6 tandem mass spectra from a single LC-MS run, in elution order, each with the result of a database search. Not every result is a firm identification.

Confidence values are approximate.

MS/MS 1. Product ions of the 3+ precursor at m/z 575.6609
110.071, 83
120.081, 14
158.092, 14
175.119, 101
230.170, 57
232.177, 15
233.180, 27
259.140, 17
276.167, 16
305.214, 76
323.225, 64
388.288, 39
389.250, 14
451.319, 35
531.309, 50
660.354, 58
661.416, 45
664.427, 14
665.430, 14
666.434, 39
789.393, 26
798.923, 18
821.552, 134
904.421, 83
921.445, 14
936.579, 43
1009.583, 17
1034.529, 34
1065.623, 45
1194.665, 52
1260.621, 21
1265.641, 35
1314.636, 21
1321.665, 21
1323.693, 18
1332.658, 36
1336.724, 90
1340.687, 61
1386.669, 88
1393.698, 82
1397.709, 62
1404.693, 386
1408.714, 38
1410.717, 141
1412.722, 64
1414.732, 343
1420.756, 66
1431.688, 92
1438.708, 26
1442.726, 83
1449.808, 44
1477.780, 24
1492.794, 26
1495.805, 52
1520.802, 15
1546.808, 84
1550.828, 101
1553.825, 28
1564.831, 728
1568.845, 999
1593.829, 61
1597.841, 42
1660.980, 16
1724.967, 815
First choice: [TMTpro]-PEEEDK[TMTpro]LTR [90%]
Modified residues: a TMTpro tag on the N-terminus and a TMTpro tag on K6; Mass error: +0.4 ppm; Intensity explained: 28%; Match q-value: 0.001; Measured neutral mass: 1723.961 Da; Order taken from the database: P1-E2
Fragment assignments: y1 = 175.119, y2 = 276.167, y3 = 389.250, y4 = 821.552, y5 = 936.579, y6 = 1065.623, y7 = 1194.665, b2 = 531.309, b3 = 660.354, b4 = 789.393, b5 = 904.421, b6 = 1336.724, b7 = 1449.808, y1-NH3 = 158.092, y2-NH3 = 259.140, precursor = 1724.967, tag ion = 305.214

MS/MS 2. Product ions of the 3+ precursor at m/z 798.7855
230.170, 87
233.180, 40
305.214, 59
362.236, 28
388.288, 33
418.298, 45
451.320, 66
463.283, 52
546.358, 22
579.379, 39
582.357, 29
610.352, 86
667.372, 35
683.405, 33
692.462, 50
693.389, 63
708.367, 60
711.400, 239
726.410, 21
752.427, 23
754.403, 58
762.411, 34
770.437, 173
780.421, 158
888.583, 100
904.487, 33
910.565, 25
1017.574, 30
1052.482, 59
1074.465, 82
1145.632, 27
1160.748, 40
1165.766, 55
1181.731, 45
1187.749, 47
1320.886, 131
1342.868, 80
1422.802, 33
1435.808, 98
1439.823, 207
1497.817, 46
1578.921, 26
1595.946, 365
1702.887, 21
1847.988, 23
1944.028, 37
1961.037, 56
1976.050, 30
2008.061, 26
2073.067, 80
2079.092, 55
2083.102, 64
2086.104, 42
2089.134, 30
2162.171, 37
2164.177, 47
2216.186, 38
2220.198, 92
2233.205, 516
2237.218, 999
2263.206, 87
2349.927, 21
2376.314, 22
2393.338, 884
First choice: [TMTpro]-LQAC[Carbamidomethyl]C[Carbamidomethyl]DK[TMTpro]PVLQK[TMTpro] plus a sodium ion in place of a proton (+21.982 Da), site not determined [40%]
Measured neutral mass: 2393.335 Da
Fragment assignments: y1 = 451.320, y2 = 579.379, y3 = 692.462, y5 = 888.583, y6 = 1320.886, b1 = 418.298, b2 = 546.358, b6 = 1074.465, b9 = 1702.887, b11 = 1944.028, tag ion = 305.214

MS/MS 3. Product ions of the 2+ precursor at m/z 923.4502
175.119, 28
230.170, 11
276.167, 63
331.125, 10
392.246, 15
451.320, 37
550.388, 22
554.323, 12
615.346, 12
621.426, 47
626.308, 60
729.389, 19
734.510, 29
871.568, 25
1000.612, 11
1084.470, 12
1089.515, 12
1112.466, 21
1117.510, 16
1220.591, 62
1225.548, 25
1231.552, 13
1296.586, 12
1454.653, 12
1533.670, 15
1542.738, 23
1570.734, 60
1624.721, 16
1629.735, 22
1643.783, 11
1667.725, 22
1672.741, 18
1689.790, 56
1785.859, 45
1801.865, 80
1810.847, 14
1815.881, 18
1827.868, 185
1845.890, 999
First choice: [TMTpro]-SPDFTNENPLETR with a sodium ion in place of a proton (+21.982 Da) (unlocalised) [90%]
Species: Rattus norvegicus; Measured neutral mass: 1844.886 Da
Fragment assignments: y1 = 175.119, y2 = 276.167, y5 = 615.346, y6 = 729.389, y10 = 1220.591, y12 = 1454.653, b1 = 392.246, b3 = 626.308, b7 = 1117.510, b8 = 1231.552, b11 = 1570.734, a7 = 1089.515, a11 = 1542.738, precursor = 1845.890

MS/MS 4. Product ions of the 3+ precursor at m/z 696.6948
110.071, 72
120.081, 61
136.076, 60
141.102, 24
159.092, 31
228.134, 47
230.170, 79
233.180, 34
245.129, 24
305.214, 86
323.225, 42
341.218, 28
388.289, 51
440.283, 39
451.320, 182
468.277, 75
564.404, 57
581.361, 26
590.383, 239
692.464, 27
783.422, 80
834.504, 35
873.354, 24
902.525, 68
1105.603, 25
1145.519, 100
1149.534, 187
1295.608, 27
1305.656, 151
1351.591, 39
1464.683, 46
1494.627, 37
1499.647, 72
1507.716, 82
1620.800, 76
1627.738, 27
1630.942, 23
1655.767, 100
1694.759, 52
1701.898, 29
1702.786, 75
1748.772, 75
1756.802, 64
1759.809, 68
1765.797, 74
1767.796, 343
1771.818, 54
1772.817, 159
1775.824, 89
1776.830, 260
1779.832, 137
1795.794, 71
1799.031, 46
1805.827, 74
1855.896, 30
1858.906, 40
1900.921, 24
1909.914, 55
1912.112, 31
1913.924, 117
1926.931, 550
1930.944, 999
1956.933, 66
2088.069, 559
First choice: no reliable match
Measured neutral mass: 2087.063 Da

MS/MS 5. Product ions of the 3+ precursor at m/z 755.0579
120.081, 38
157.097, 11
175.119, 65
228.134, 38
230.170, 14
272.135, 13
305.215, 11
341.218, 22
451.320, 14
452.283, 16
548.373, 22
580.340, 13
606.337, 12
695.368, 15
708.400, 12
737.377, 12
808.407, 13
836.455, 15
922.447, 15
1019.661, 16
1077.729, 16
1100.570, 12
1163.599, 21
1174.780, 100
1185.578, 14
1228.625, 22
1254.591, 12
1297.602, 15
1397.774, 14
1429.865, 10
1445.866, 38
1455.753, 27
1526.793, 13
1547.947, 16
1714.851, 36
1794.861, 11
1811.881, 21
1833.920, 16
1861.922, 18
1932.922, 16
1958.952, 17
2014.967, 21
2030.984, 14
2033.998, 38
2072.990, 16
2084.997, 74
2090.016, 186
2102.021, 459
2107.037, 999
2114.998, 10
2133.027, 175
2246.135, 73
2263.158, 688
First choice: [TMTpro]-FQQQLEQLNAMGFLNR with a sodium ion in place of a proton (+21.982 Da); the site is not settled [40%]
Measured neutral mass: 2262.152 Da
Fragment assignments: y1 = 175.119, y5 = 606.337, y6 = 737.377, y7 = 808.407, y10 = 1163.599, y15 = 1811.881, b1 = 452.283, b2 = 580.340, b3 = 708.400, b4 = 836.455, b6 = 1100.570, b7 = 1228.625, b9 = 1455.753, b10 = 1526.793, b12 = 1714.851, b13 = 1861.922, y2-NH3 = 272.135, y11-NH3 = 1297.602, y15-NH3 = 1794.861, a13 = 1833.920, precursor = 2263.158, imm(F) = 120.081, tag ion = 305.215

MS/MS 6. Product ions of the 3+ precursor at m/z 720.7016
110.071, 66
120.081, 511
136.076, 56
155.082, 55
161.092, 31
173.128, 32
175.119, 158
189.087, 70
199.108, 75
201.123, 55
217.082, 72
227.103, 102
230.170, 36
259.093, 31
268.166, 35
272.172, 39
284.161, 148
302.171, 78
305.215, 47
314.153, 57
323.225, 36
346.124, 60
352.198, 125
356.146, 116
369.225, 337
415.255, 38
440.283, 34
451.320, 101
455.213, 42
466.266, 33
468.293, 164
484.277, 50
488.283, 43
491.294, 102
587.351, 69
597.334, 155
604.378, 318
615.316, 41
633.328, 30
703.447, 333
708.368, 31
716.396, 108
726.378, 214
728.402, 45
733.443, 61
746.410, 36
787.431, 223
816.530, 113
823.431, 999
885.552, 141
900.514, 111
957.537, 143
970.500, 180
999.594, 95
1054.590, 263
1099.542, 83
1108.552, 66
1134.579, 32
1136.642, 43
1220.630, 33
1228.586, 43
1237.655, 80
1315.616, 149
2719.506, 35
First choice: TSLIMSLVSEEFPEEVPPR [99%]
Modified residues: none; Mass error: +0.4 ppm; Intensity explained: 59%; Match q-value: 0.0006; Species: Rattus norvegicus; Measured neutral mass: 2159.083 Da; Order taken from the database: T1-S2, M5-S6
Fragment assignments: y1 = 175.119, y2 = 272.172, y3 = 369.225, y4 = 468.293, y5 = 597.334, y6 = 726.378, y7 = 823.431, y8 = 970.500, y9 = 1099.542, y10 = 1228.586, y11 = 1315.616, b2 = 189.087, b3 = 302.171, b4 = 415.255, b6 = 633.328, b7 = 746.410, y3-NH3 = 352.198, y6-H2O = 708.368, b3-H2O = 284.161, b6-H2O = 615.316, b7-H2O = 728.402, a2 = 161.092, internal SL-CO = 173.128, internal PE-CO = 199.108, internal SL = 201.123, internal SE = 217.082, internal PE = 227.103, internal EE = 259.093, internal SEE = 346.124, internal PEE = 356.146, internal PEEV = 455.213, imm(F) = 120.081

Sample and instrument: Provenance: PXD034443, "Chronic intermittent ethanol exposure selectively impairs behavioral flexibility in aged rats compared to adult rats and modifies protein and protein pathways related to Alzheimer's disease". Sample source (organism): Rattus norvegicus. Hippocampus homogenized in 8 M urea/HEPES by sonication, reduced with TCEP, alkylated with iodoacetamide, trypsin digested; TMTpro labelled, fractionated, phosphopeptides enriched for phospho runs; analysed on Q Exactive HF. Experimental condition: material: hippocampus; time: young adult (8 weeks old at start); tmt mix: ethanol gavage and water gavage rats; fraction: 14. Digestion of the proteins employed trypsin. The data come from Q Exactive HF.